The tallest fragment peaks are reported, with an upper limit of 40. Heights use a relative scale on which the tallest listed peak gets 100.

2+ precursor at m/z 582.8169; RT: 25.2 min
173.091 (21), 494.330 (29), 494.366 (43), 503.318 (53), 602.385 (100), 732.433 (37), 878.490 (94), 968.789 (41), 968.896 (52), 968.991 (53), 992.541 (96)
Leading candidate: TANFEVLTAAK
Probability: 90%
Calculated monoisotopic mass: 1163.6186 Da
Error: +0.5 ppm
Explained intensity: 59%
Source protein: Uncharacterized protein (SS50377_15871, V6LIG4)
Taxon: Spironucleus salmonicida
Residues whose order the peaks leave open: T1-A2, F4-E5, L7-K11
Fragment assignments:
173.091 21 b2
494.330 29 ?
494.366 43 ?
503.318 53 y5
602.385 100 y6
732.433 37 ?
878.490 94 y8
968.789 41 ?
968.896 52 ?
968.991 53 ?
992.541 96 y9

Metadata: The sample comes from Spironucleus salmonicida. Experimental condition: extract: native anti-HA co-immunoprecipitation eluate. Protease used: trypsin. Recorded on Orbitrap Fusion Lumos.